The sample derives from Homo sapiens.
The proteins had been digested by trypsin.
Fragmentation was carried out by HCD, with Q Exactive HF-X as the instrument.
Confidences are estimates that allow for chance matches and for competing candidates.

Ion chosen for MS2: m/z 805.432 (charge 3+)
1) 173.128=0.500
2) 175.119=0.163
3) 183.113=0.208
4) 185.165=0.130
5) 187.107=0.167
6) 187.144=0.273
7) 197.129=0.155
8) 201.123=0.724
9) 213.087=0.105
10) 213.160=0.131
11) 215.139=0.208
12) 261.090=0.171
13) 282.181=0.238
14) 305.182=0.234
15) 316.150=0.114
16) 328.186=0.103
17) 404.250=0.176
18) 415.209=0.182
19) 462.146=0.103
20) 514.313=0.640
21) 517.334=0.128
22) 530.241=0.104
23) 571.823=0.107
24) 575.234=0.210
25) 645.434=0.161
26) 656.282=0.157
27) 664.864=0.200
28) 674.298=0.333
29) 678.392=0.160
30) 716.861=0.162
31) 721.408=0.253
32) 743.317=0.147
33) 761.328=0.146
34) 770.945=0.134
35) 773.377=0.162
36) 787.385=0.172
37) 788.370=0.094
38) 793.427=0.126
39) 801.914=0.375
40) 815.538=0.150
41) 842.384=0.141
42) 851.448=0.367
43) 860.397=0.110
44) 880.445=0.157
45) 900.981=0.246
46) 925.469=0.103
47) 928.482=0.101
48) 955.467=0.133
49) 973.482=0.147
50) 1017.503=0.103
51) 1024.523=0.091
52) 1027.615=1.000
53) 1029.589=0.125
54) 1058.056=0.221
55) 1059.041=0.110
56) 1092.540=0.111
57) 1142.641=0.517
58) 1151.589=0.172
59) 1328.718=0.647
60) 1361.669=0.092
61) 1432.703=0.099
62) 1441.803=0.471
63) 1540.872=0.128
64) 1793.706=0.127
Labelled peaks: y3 +SAK 305.182 | y4 +V 404.250 | y5 +I 517.334 | y6 +K 645.434 | y8 +AV 815.538 | y10 +PD 1027.615 | y10^2 514.313 | y11 +D 1142.641 | y11^2 571.823 | y12 +W 1328.718 | y12^2 664.864 | y13 +I 1441.803 | y13^2 721.408 | y14 +V 1540.872 | y14^2 770.945 | y20^2 1058.056 | b2 +IS 201.123 | b8 761.328 | b10 +LV 973.482 | b2-H2O 183.113 | b3-H2O 282.181 | b8-H2O 743.317 | b10-H2O 955.467 | a2 173.128 | LV-CO internal 185.165 | SV internal 187.107 | DP internal 213.087 | LV internal 213.160 | SDL internal 316.150 | DLV internal 328.186
Suggested sequence: ISVGSDSDLVIWDPDAVKIVSAK (firm)
Mods: none; Molecular formula: C108H176N26O36; Monoisotopic mass: 2413.2741 Da; Backbone bonds with an ion: 13 of 22; Protein: Dihydropyrimidinase-related protein 3 (DPYSL3, Q14195); Location: 401-423; Species: Homo sapiens; Order not fixed by the main ion series: I1-S2, G4-D8, P14-D15, A16-V17, S21-K23